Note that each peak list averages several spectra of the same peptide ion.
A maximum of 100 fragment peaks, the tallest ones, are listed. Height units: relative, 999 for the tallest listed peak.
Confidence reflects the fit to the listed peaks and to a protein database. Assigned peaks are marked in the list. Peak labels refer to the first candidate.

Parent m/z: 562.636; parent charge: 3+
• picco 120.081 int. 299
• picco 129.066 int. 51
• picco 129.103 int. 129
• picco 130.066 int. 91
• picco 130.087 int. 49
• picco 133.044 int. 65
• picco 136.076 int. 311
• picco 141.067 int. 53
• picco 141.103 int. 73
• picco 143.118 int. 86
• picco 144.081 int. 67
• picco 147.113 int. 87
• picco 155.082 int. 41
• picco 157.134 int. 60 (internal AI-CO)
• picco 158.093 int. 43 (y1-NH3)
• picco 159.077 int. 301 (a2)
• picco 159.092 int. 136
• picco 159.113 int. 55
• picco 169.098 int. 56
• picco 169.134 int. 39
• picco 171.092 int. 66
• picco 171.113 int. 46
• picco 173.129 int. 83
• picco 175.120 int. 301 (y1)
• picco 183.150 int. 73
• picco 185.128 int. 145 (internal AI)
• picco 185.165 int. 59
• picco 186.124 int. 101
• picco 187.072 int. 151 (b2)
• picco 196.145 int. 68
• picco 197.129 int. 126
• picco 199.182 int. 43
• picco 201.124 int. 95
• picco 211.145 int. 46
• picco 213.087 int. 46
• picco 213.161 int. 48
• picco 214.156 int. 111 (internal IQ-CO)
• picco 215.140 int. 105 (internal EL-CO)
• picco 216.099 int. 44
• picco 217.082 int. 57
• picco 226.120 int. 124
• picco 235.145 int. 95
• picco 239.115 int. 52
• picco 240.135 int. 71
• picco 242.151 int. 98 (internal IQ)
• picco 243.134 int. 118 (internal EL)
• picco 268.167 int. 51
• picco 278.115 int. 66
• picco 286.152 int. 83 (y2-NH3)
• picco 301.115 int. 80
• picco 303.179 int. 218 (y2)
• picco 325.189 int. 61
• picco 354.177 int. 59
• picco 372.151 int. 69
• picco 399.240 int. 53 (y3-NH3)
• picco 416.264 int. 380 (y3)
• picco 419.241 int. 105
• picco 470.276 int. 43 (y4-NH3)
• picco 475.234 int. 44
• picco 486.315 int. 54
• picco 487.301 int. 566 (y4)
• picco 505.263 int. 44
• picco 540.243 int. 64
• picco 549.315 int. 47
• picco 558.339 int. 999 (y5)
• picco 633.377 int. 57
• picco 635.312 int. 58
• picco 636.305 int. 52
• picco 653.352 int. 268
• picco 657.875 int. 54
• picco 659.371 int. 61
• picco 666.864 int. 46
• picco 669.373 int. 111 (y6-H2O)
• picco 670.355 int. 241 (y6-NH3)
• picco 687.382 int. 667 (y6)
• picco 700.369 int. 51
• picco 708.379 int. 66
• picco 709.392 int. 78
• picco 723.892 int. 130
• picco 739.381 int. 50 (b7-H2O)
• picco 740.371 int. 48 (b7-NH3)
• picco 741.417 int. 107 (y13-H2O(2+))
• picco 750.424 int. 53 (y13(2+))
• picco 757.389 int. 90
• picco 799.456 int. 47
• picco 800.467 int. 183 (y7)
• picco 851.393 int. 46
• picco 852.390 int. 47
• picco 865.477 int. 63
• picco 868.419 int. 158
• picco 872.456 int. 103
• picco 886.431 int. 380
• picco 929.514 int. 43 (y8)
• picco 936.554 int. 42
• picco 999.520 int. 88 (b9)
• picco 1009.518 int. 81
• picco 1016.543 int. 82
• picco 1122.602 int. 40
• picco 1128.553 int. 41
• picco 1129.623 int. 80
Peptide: DASKRQAELEAAIQR
Certainty: confident
Intensity explained: 47%

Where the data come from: This one is from Mus musculus. Precursors were fragmented using HCD.